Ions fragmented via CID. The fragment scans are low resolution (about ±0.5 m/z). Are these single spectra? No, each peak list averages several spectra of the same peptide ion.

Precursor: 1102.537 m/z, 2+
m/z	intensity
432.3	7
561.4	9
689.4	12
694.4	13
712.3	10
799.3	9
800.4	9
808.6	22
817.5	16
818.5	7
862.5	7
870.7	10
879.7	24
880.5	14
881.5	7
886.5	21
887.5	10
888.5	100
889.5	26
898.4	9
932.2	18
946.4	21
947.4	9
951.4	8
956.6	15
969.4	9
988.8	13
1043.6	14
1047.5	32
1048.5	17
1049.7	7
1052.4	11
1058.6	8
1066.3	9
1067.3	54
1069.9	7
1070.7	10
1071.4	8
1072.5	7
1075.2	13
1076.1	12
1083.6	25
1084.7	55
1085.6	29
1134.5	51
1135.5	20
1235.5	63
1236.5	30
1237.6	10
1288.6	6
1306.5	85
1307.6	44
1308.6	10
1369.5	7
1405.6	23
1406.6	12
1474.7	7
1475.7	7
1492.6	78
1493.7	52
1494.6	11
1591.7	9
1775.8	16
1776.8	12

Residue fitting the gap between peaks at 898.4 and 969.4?
The distance between the peaks is 71.0, which fits the residue mass of alanine (A), 71.0.

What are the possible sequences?
1) LDLSPSVSVATSTEQQEDAAR - very high

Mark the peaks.
y4 432.3, y5 561.4, y6 689.4, b7-H2O or y13-H2O++ 694.4, b7 712.3, b8 or y7-H2O 799.3, y7 817.5, y7 isotope 818.5, y17++ 888.5, b9 898.4, y18++ 932.2, y8 946.4, y8 isotope 947.4, b10-H2O 951.4, b10 969.4, y9 1047.5, y9 isotope 1048.5, y10 1134.5, y10 isotope 1135.5, y11 1235.5, y11 isotope 1236.5, y12-H2O 1288.6, y12 1306.5, y12 isotope 1307.6, b14-H2O 1369.5, y13 1405.6, y13 isotope 1406.6, y14-H2O 1474.7, y14 1492.6, y14 isotope 1493.7, y15 1591.7, y17 1775.8, y17 isotope 1776.8

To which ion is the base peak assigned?
The ion y17++ gives the peak at m/z 888.5; it corresponds to the last 17 residues (PSVSVATSTEQQEDAAR), charge 2+.